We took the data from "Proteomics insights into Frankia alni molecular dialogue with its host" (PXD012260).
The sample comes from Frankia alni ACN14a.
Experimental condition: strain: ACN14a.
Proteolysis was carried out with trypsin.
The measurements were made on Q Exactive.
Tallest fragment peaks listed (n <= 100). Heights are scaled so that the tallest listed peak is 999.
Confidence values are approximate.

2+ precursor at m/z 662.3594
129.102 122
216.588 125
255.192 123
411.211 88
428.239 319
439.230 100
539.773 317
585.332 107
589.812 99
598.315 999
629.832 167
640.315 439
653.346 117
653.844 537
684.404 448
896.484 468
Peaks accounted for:
585.332 → y5
684.404 → y6
896.484 → y8
428.239 → b3
640.315 → b5
539.773 → b9^2
129.102 → y1-18
411.211 → b3-17
653.844 → prec-17^2
439.230 → internal-VPNQ
Candidate: RRDPDVPNQVK
Estimated probability: 90%
Modifications: none
Elemental formula: C55H94N20O18
Monoisotopic mass: 1322.7055 Da
From protein: Ribose-phosphate pyrophosphokinase (prs, Q0RCC1)
Protein positions: 201-211
Organism: Frankia alni
Precursor neutral mass: 1322.704 Da
Order not shown by the fragments: R1-D3, P4-D5, P7-Q9, V10-K11